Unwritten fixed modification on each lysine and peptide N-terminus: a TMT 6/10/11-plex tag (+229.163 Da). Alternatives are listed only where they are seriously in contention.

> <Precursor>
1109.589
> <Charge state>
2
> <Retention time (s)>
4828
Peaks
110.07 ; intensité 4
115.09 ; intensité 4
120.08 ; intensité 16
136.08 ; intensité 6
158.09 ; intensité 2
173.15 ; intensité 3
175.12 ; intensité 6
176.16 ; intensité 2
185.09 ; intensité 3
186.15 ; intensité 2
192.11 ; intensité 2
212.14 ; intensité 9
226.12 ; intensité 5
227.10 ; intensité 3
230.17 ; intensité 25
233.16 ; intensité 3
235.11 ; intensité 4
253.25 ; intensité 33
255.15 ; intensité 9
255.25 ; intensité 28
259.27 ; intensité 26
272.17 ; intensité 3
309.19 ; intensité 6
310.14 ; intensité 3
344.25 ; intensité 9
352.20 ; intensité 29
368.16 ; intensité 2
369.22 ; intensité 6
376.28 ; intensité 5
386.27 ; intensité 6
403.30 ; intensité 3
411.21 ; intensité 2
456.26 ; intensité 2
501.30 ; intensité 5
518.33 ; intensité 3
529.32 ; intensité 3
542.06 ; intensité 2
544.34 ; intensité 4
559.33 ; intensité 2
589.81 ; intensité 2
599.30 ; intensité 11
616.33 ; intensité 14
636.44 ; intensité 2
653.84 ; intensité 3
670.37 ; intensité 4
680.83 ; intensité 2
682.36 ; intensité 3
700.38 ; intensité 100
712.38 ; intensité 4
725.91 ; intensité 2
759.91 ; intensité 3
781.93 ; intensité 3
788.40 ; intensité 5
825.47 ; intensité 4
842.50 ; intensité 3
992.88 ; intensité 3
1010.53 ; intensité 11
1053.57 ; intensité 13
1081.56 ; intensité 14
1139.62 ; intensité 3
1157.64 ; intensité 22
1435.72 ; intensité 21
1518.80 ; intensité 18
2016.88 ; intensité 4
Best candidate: RDDLLLSDVFDPFSPPR [firm, 99%]
Share of listed intensity explained: 53%; Cleavages seen: 10 of 16; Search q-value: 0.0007
Peaks accounted for: 120.08 [F immonium] | 158.09 [y1-NH3] | 175.12 [y1] | 185.09 [internal-SP] | 230.17 [cleaved tag] | 235.11 [internal-FS] | 255.15 [y2-NH3] | 272.17 [y2] | 352.20 [y3-NH3] | 369.22 [y3] | 386.27 [b1] | 456.26 [y4] | 501.30 [b2] | 599.30 [b3-NH3] | 616.33 [b3] | 682.36 [y6-H2O] | 700.38 [y6] | 712.38 [b4-NH3] | 759.91 [b11++] | 825.47 [b5-NH3] | 842.50 [b5] | 1139.62 [b8-H2O] | 1157.64 [b8] | 1518.80 [b11]

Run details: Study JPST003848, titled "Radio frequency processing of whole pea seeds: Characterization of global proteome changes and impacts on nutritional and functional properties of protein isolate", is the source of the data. This one is from Lathyrus oleraceus subsp. oleraceus. The peptides result from digestion with trypsin. The peptides were measured on Q Exactive.